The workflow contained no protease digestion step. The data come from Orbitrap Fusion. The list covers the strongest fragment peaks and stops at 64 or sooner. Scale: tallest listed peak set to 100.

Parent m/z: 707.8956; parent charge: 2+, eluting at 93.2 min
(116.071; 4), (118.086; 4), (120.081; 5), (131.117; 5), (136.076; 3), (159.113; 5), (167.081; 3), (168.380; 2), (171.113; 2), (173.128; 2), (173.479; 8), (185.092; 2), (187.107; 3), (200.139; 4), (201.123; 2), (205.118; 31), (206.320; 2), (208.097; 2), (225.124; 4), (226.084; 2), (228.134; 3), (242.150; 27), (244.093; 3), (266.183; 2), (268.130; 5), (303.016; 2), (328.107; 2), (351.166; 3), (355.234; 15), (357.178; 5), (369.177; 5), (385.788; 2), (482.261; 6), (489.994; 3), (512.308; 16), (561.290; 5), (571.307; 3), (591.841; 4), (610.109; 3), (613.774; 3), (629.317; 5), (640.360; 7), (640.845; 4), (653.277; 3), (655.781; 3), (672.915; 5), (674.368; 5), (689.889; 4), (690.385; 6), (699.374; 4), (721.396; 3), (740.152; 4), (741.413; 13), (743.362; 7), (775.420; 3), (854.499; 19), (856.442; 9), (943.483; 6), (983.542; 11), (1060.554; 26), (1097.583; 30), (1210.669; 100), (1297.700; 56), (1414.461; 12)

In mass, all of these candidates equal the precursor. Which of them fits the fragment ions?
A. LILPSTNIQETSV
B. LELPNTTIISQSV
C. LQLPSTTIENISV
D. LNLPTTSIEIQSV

It's C: LQLPSTTIENISV. Matched b and y ion counts: 4 for A, 4 for B, 15 for C and 7 for D.

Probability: 0.99
Fragment annotation: 118.09 (y(1)), 205.12 (y(2)), 561.29 (y(5)), 674.37 (y(6)), 775.42 (y(7)), 1060.55 (y(10)), 242.15 (b(2)), 355.23 (b(3)), 640.36 (b(6)), 741.41 (b(7)), 854.50 (b(8)), 983.54 (b(9)), 1097.58 (b(10)), 1210.67 (b(11)), 1297.70 (b(12)), 187.11 (y(2)-H2O), 225.12 (b(2)-NH3), 699.37 (parent-NH3++), 167.08 (internal-PS-H2O), 173.13 (internal-IS-CO), 185.09 (internal-PS), 200.14 (internal-NI-CO), 201.12 (internal-IS), 226.08 (internal-EN-H2O), 228.13 (internal-NI), 244.09 (internal-EN), 357.18 (internal-IEN), 629.32 (internal-PSTTIE)